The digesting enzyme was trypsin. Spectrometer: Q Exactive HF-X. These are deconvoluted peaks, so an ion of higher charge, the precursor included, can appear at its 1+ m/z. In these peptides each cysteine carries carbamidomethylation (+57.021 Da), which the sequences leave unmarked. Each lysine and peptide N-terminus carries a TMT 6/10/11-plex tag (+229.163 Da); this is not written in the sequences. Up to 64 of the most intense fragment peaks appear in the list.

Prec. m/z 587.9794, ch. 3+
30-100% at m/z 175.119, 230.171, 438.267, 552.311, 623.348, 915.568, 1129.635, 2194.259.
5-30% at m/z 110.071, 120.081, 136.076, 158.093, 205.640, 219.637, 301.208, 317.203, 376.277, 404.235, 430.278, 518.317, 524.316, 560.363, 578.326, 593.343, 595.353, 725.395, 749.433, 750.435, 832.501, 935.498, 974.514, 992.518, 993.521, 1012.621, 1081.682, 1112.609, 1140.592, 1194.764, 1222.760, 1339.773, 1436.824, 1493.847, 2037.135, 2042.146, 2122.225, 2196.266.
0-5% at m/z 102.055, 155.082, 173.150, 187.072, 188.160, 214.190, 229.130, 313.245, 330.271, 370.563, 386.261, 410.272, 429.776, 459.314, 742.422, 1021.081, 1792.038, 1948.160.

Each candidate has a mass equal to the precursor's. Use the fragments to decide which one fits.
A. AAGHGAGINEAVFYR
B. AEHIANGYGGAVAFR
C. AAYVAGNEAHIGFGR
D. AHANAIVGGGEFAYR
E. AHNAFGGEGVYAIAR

E
Matching b and y ions: 3 for A, 2 for B, 2 for C, 6 for D and 11 for E.

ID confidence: 99%
Peak annotations:
ion	m/z
imm. E	102.055
imm. H	110.071
imm. F	120.081
imm. Y	136.076
y1-NH3	158.093
y1	175.119
internal-GE	187.072
b2^2	219.637
y2-NH3	229.130
cleaved tag	230.171
b1	301.208
a2	410.272
y4	430.278
b2	438.267
a3	524.316
b3	552.311
y5	593.343
a4	595.353
b4	623.348
y7	749.433
y9	935.498
y10-H2O	974.514
y10	992.518